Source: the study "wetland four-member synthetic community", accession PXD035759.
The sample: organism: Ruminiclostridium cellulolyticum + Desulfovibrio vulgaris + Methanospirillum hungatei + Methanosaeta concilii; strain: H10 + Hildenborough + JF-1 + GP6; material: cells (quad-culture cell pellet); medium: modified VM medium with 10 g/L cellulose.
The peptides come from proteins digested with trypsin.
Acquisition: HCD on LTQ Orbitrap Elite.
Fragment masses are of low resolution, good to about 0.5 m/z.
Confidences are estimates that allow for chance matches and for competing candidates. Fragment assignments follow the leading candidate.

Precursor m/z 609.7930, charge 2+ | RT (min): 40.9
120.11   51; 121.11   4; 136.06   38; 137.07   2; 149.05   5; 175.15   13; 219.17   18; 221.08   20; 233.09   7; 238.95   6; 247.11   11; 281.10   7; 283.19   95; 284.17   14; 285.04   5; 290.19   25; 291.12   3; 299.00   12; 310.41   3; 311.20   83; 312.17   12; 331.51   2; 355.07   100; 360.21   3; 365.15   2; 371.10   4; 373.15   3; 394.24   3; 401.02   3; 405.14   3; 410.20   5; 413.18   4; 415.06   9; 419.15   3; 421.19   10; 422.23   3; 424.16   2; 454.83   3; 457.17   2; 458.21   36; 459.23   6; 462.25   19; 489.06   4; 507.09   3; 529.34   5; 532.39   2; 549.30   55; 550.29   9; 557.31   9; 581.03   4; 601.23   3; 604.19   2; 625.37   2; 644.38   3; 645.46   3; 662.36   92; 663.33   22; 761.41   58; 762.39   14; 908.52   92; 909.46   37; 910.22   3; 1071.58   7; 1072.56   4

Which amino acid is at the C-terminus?
Arginine, written R.

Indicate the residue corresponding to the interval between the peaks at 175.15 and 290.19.
The observed gap, 115.04, agrees with the residue mass of aspartate (D), 115.03.

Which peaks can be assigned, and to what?
y1 (175.15), y2 (290.19), y3 (405.14), y4 (462.25), y5 (549.30), y6 (662.36), y7 (761.41), y8 (908.52), y8++ (454.83), y9 (1071.58), b2 (311.20), b3 (458.21), b4 (557.31), y6-H2O (644.38), a2 (283.19), a4 (529.34), immonium Y (136.06), b3 iso1 (459.23), y5 iso1 (550.29), y6 iso1 (663.33), y7 iso1 (762.39), y8 iso1 (909.46), y9 iso1 (1072.56)

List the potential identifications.
FYFVISGDDR (confidence 0.99)

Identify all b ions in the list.
b2, b3 and b4.

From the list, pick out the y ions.
y1, y2, y3, y4, y5, y6, y7, y8 and y9.

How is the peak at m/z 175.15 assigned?
That's y1 at m/z 175.15, in other words the last residue (R), charge 1+.